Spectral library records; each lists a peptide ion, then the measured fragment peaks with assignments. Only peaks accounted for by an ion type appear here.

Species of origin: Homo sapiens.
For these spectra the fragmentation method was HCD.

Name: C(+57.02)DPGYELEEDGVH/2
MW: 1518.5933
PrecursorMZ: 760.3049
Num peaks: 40
110.070 7 immonium H
133.042 11 a(1)+
136.075 8 immonium Y
155.081 15 PG internal
156.076 42 y(1)+
248.068 12 a(2)+
255.141 2 y(2)+
258.053 3 b(2)-H2O+
270.106 3 DPG internal
276.063 44 b(2)+
293.110 2 YE internal
312.165 13 y(3)+
318.143 12 PGY internal
350.133 2 GYE internal
373.114 4 b(3)+
427.192 8 y(4)+
430.136 7 b(4)+
447.185 22 PGYE internal
538.225 2 y(5)-H2O+
556.233 11 y(5)+
560.268 6 PGYEL internal
565.205 5 a(5)+
593.198 8 b(5)+
613.765 8 y(11)-H2O++
622.772 100 y(11)++
667.264 3 y(6)-H2O+
680.287 3 y(12)++
685.276 19 y(6)+
689.310 6 PGYELE internal
722.239 4 b(6)+
751.298 3 prec-H2O++
751.791 4 prec-NH3++
798.358 30 y(7)+
909.390 7 y(8)-H2O+
927.401 33 y(8)+
1090.464 21 y(9)+
1129.472 3 y(10)-H2O+
1147.481 30 y(10)+
1226.527 4 y(11)-H2O+
1244.534 53 y(11)+
Estimated confidence: 0.99

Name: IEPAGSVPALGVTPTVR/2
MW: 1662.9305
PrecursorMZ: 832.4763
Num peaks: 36
141.102 6 PA-CO internal
169.097 9 PA internal
175.119 3 y(1)+
215.139 7 a(2)+
226.118 15 PAG internal
243.134 7 b(2)+
282.180 2 PAL internal
313.150 17 PAGS internal
339.202 2 PALG internal
340.186 1 b(3)+
411.223 1 b(4)+
412.218 8 PAGSV internal
438.269 1 PALGV internal
455.259 2 y(4)-NH3+
468.244 2 b(5)+
472.287 5 y(4)+
505.801 3 y(10)++
537.267 1 b(6)-H2O+
539.316 1 PALGVT internal
555.277 2 b(6)+
573.334 3 y(5)+
636.333 3 b(7)-H2O+
654.346 2 b(7)+
672.403 2 y(6)+
711.407 2 y(15)++
729.424 12 y(7)+
842.508 5 y(8)+
913.544 3 y(9)+
992.590 1 y(10)-H2O+
993.573 2 y(10)-NH3+
1010.597 100 y(10)+
1109.664 7 y(11)+
1196.699 5 y(12)+
1253.719 10 y(13)+
1324.755 4 y(14)+
1421.808 10 y(15)+
Estimated confidence: 0.99